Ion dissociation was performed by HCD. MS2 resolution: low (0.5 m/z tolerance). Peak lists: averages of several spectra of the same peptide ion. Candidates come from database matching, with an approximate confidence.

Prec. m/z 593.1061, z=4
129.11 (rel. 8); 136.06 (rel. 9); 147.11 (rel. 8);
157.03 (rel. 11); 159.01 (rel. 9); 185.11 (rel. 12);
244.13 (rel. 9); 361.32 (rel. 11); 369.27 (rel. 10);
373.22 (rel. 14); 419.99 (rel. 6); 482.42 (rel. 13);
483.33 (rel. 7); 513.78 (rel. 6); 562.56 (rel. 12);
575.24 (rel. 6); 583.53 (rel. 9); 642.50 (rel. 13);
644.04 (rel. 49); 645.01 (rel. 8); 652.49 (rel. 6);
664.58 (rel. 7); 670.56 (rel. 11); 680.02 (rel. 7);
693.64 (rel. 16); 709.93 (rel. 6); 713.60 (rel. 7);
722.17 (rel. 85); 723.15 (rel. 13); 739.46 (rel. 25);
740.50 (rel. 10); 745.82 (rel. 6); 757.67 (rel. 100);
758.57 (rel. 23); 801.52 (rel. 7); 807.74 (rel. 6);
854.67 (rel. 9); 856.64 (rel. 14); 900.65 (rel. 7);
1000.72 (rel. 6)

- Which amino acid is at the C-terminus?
  The residue is arginine (R).

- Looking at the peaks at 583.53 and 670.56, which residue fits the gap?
  The residue matching the gap of 87.03 is serine (S), residue mass 87.03.

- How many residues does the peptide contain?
  Peptide length = 21 residues.

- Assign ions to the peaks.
  642.50 (y5); 854.67 (y7 +PD); 562.56 (y9^2 +IR); 644.04 (y10^2 +Y); 693.64 (y11^2 +V); 722.17 (y12^2 +G); 369.27 (b3 +RVI); 185.11 (b3^2); 482.42 (b4 +L); 583.53 (b5 +T); 670.56 (b6 +S); 856.64 (b8 +SV); 652.49 (b6-H2O); 136.06 (imm Y)

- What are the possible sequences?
  RVILTSSVAGVYIRPDLLQLR
Reliability: 0.98

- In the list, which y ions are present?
  y5, y7, y9, y10, y11 and y12.

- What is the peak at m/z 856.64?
  At m/z 856.64 the ion is b8, which denotes the first 8 residues (RVILTSSV), charge 1+.

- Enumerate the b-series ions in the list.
  b3, b4, b5, b6 and b8.